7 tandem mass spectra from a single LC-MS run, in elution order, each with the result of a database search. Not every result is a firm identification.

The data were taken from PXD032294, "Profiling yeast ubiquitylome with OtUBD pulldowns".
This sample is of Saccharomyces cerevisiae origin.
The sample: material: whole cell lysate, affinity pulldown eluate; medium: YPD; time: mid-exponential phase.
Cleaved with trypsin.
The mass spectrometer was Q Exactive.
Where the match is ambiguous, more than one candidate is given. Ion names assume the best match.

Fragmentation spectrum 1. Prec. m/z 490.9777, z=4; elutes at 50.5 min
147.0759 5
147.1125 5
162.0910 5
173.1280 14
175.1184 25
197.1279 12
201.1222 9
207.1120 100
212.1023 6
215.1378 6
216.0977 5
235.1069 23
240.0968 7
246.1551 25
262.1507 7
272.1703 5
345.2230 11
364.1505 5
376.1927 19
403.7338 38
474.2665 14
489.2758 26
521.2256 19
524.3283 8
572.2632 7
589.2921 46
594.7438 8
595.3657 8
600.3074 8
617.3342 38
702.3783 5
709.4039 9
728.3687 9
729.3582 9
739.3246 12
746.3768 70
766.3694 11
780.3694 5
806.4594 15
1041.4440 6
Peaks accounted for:
- 175.1184: y1 +R
- 474.2665: y4 +GLE
- 589.2921: y5 +N[Deamidated]
- 702.3783: y6 +I
- 1041.4440: b9
- 521.2256: b9(2+)
- 594.7438: b10(2+) +M[Oxidation]
- 572.2632: y5-NH3
Top hit: KIHDTSDEDM[Oxidation]AIN[Deamidated]GLER - very likely, 90%
PTMs: oxidation on M10 and deamidation on N13; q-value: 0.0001; Measured neutral mass: 1959.882 Da

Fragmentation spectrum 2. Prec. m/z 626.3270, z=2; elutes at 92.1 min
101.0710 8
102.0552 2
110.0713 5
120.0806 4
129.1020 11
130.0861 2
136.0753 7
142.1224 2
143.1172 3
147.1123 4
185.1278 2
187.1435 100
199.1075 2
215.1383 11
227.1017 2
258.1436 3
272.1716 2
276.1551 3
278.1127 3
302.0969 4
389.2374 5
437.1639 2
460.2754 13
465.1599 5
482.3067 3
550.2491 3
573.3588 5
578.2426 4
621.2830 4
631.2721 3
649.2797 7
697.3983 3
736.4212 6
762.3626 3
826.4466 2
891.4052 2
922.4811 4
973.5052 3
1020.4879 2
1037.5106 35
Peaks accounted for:
- 147.1123: y1 +K
- 276.1551: y2 +E
- 389.2374: y3 +L
- 460.2754: y4 +A
- 573.3588: y5 +I
- 736.4212: y6 +Y
- 922.4811: y8 +GE
- 1037.5106: y9 +N[Deamidated]
- 215.1383: b2 +TL
- 129.1020: y1-H2O
- 130.0861: y1-NH3
- 258.1436: y2-H2O
- 1020.4879: y9-NH3
- 187.1435: a2
- 185.1278: internal IA
- 302.0969: internal N[Deamidated]GE
- 465.1599: internal N[Deamidated]GEY
- 102.0552: immonium E
- 136.0753: immonium Y
Top hit: TLN[Deamidated]GEYIALEK - near certain, 99%
PTMs: deamidation on N3; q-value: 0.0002; Measured neutral mass: 1250.639 Da

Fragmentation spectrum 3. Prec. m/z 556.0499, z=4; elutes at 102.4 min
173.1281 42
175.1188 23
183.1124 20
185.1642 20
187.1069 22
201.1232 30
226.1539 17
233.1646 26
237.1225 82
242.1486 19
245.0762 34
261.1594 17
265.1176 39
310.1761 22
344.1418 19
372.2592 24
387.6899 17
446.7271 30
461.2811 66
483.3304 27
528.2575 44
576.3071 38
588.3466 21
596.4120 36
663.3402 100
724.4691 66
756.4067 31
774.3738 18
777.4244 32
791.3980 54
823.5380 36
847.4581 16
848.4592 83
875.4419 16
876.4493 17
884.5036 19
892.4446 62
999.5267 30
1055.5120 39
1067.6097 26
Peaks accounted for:
- 175.1188: y1 +R
- 461.2811: y4 +GKT
- 576.3071: y5 +N[Deamidated]
- 663.3402: y6 +S
- 791.3980: y7 +Q
- 892.4446: y8 +T
- 446.7271: y8(2+)
- 1055.5120: y9 +Y
- 528.2575: y9(2+)
- 483.3304: b4
- 596.4120: b5 +L
- 724.4691: b7 +AG
- 823.5380: b8 +V
- 1067.6097: b10 +ED
- 774.3738: y7-NH3
- 387.6899: y7-NH3(2+)
- 233.1646: b4-H2O(2+)
- 237.1225: internal YT-CO
- 242.1486: internal LQ
- 245.0762: internal ED
- 265.1176: internal YT
- 344.1418: internal VED
Top hit: KLLQLAGVEDVYTQSN[Deamidated]GKTR - near certain, 99%
PTMs: deamidation on N16; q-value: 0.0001; Measured neutral mass: 2220.170 Da

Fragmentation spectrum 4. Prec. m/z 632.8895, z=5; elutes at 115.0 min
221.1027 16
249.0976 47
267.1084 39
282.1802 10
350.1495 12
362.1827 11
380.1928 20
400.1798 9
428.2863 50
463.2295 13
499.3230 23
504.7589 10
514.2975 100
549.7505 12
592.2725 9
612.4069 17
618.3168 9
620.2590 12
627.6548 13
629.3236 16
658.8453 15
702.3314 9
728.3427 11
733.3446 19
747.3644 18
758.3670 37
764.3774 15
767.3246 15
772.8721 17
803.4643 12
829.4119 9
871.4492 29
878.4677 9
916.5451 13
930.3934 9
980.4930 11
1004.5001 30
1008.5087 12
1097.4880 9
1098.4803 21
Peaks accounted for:
- 514.2975: y4
- 629.3236: y5 +D
- 758.3670: y6 +E
- 871.4492: y7 +I
- 1008.5087: y8 +H
- 504.7589: y8(2+)
- 728.3427: y12(2+)
- 702.3314: y17(3+)
- 267.1084: b2 +EH
- 380.1928: b3 +L
- 249.0976: b2-H2O
- 362.1827: b3-H2O
- 463.2295: b4-H2O
- 592.2725: b5-H2O
Top hit: EHLTEGGNM[Oxidation]AFHN[Deamidated]HLNDFAHIEDPLER - long shot, 35%; alternatively EHLTEGGN[Deamidated]M[Oxidation]AFHNHLNDFAHIEDPLER - long shot, 35%; alternatively EHLTEGGNM[Oxidation]AFHNHLNDFAHIEDPLER with an M+1 precursor - long shot, 5%; alternatively EHLTEGGNM[Oxidation]AFHNHLN[Deamidated]DFAHIEDPLER - long shot, 5%
Measured neutral mass: 3159.411 Da

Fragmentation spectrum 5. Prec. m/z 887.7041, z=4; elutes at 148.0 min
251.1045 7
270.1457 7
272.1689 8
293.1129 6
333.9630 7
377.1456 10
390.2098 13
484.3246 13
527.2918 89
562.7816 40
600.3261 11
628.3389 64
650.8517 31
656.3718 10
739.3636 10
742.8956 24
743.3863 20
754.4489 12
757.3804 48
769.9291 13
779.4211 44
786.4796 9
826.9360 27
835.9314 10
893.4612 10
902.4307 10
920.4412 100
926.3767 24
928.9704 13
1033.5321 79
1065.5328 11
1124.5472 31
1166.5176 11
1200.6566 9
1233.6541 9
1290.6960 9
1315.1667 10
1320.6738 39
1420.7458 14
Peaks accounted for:
- 527.2918: y5
- 628.3389: y6 +T
- 757.3804: y7 +E
- 920.4412: y8 +Y
- 1033.5321: y9 +I
- 1233.6541: y11 +SI
- 1320.6738: y12 +S
- 1124.5472: y21(2+)
- 600.3261: b11(2+)
- 650.8517: b12(2+) +T
- 742.8956: b14(2+) +PS
- 835.9314: b15(2+) +W
- 893.4612: b16(2+) +N[Deamidated]
- 928.9704: b17(2+) +A
- 743.3863: b21(3+)
- 739.3636: y7-H2O
- 902.4307: y8-H2O
- 826.9360: b15-H2O(2+)
- 270.1457: internal TPA
- 293.1129: internal YE
Top hit: HATRPPLPTLDTPSWN[Deamidated]ANSAVSSIIYETPAPSR - likely, 70%; alternatively HATRPPLPTLDTPSWNANSAVSSIIYETPAPSR with an M+1 precursor - long shot, 10%; alternatively HATRPPLPTLDTPSWNAN[Deamidated]SAVSSIIYETPAPSR - long shot, 5%
Measured neutral mass: 3546.787 Da

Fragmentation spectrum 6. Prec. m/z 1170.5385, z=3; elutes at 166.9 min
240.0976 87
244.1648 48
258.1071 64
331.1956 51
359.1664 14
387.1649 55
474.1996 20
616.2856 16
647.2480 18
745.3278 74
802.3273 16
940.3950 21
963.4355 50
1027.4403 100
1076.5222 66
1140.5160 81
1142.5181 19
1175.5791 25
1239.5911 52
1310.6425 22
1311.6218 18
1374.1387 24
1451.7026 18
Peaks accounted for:
- 244.1648: y2 +PK
- 331.1956: y3 +S
- 940.3950: y8
- 1027.4403: y9 +S
- 1140.5160: y10 +I
- 1239.5911: y11 +V
- 1310.6425: y12 +A
- 1451.7026: y27(2+)
- 258.1071: b2 +EQ
- 963.4355: y9-CH4SO
- 1076.5222: y10-CH4SO
- 240.0976: b2-H2O
- 387.1649: b3-H2O
- 474.1996: b4-H2O
- 745.3278: b7-H2O
- 802.3273: b8-H2O
Top hit: EQFSDGVGYSWIDGLKDTAEAVISDEM[Oxidation]FASPK with an M+1 precursor - very likely, 90%
PTMs: oxidation on M27; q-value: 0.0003; Measured neutral mass: 3508.594 Da (M+1 peak)

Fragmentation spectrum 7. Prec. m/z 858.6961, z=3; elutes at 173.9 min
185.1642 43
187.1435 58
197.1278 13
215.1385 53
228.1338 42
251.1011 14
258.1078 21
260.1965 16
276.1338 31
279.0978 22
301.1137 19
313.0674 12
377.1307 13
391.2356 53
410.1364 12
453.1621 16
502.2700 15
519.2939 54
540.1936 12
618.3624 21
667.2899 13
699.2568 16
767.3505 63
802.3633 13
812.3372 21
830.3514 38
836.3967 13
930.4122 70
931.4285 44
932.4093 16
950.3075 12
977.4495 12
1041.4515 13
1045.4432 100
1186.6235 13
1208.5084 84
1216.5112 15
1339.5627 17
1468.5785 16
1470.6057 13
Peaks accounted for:
- 260.1965: y2 +IK
- 391.2356: y3 +M
- 519.2939: y4 +Q
- 618.3624: y5 +V
- 767.3505: y6 +C[Methylthio]
- 930.4122: y7 +Y
- 1045.4432: y8 +D
- 1208.5084: y9 +Y
- 1339.5627: y10 +M
- 1468.5785: y11 +E
- 215.1385: b2 +IT
- 667.2899: b6
- 830.3514: b7 +Y
- 502.2700: y4-NH3
- 197.1278: b2-H2O
- 812.3372: b7-H2O
- 1216.5112: b10-H2O
- 187.1435: a2
- 802.3633: a7
- 228.1338: internal VQ
- 251.1011: internal YS
- 258.1078: internal QE
- 276.1338: internal FQ
- 279.0978: internal DY
- 313.0674: internal YC[Methylthio]
- 377.1307: internal C[Methylthio]VQ
- 410.1364: internal MYD
- 453.1621: internal YSSD
- 540.1936: internal YC[Methylthio]VQ
Top hit: ITYSSDYFQEMYDYC[Methylthio]VQMIK with an M+1 precursor - near certain, 99%
PTMs: methylthio (MMTS) blocking on C15; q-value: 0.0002; Measured neutral mass: 2573.066 Da (M+1 peak)